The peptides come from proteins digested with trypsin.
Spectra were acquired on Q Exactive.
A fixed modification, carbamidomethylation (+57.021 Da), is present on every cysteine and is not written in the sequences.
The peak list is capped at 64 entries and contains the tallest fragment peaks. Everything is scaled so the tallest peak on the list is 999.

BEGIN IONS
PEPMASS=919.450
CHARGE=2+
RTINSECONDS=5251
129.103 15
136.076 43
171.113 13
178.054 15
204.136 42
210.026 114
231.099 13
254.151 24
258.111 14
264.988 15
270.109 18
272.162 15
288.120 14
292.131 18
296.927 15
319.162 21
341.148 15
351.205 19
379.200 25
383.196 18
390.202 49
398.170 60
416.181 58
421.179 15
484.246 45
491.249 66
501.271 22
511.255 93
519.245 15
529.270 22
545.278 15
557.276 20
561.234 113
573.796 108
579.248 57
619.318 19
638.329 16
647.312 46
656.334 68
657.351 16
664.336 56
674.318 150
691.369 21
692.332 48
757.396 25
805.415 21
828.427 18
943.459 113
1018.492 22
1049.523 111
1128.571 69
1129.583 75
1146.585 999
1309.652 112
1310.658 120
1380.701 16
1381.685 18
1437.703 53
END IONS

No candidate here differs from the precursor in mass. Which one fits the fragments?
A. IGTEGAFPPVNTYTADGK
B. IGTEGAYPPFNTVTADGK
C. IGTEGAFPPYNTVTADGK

The answer is B. Series b and y, matched ions: 10 for A, 16 for B and 12 for C.

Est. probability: 99%
Peak identities: 1146.585 = y11; 674.318 = b7-H2O; 1310.658 = y12 isotope; 1309.652 = y12; 1049.523 = y10; 573.796 = y11 2+; 511.255 = b6-H2O; 1129.583 = y11-H2O isotope; 1128.571 = y11-H2O; 491.249 = y5; 664.336 = a7; 1437.703 = y14; 390.202 = y4; 692.332 = b7; 136.076 = imm(Y); 204.136 = y2; 254.151 = b3-H2O; 529.270 = b6; 501.271 = a6; 319.162 = y3; 805.415 = y8; 691.369 = y7; 557.276 = int(PPFNT); 383.196 = b4-H2O; 270.109 = int(GTE-H2O); 292.131 = int(GAY); 1380.701 = y13; 129.103 = y1-H2O; 272.162 = b3; 288.120 = int(GTE); 258.111 = int(EGA); 171.113 = b2; 231.099 = int(TE)